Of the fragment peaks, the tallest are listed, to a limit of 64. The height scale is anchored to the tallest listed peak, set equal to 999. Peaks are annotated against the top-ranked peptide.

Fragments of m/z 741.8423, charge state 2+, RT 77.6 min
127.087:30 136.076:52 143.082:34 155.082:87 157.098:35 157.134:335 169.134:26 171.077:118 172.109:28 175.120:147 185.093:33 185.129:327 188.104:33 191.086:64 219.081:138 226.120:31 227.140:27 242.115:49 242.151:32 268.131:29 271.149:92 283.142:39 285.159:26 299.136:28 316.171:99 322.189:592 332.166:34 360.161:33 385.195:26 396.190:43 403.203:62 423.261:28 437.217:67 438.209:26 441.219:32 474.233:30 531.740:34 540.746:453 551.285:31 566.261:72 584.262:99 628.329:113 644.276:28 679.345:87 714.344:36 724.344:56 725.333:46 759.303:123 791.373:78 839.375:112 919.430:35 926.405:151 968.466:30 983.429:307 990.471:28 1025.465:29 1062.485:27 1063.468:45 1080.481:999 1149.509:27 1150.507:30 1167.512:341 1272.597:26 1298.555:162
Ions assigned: y1 +R at 175.120; y2 +F at 322.189; y3 +D at 437.217; y4 +E at 566.261; y5 +L at 679.345; y6 +C[Carbamidomethyl] at 839.375; y7 +S at 926.405; y8 +G at 983.429; y9 +P at 1080.481; y9^2 at 540.746; y10 +S at 1167.512; y10^2 at 584.262; y11 +M at 1298.555; b2 +AL at 185.129; b3 +M at 316.171; b4 +S at 403.203; y9-18^2 at 531.740; y10-18 at 1149.509; b4-18 at 385.195; a2 at 157.134; PG-28 internal at 127.087; PG internal at 155.082; SP-28 internal at 157.098; SP internal at 185.093; MS-28 internal at 191.086; MS internal at 219.081; SPG internal at 242.115; LMS internal at 332.166; PGSC[Carbamidomethyl]LE internal at 644.276; y10-18+i at 1150.507
Likeliest peptide: ALMSPGSC[Carbamidomethyl]LEDFR 0.99
Backbone bonds with an ion: 11 of 12
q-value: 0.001
Precursor neutral mass: 1481.670 Da
Order not shown by the fragments: A1-L2

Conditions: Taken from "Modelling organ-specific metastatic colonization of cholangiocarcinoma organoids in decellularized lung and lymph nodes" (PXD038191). Organism of origin: Homo sapiens. Experimental condition: material: decellularized lung tissue. Protease for the digest: trypsin. For these measurements the instrument was Orbitrap Fusion Lumos and fragmentation was done by HCD.